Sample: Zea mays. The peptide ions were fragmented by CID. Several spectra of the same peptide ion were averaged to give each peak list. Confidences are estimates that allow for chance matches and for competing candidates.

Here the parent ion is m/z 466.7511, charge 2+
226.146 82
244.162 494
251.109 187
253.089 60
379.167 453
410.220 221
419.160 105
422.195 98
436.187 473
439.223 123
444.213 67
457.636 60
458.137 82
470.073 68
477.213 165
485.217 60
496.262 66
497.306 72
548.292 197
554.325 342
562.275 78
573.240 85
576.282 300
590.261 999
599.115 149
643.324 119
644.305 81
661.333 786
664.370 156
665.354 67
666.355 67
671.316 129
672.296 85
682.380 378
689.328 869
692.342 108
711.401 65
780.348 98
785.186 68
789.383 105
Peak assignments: 244.162 (y2 +PK), 497.306 (y5 +PGV), 554.325 (y6 +G), 682.380 (y7 +Q), 410.220 (y8^2 +H), 251.109 (b2 +[Acetyl]-AH), 379.167 (b3 +Q), 436.187 (b4 +G), 590.261 (b6 +PG), 689.328 (b7 +V), 665.354 (y7-NH3), 419.160 (b4-NH3), 573.240 (b6-NH3), 671.316 (b7-H2O), 672.296 (b7-NH3), 661.333 (a7)
Peptide: [Acetyl]-AHQGPGVPK - 99%
Modified residues: acetylation on the N-terminus
Molecular formula: C41H65N13O12
Intensity explained: 69%
Bond coverage: 6 of 8
Order not shown by the fragments: P5-G6, P8-K9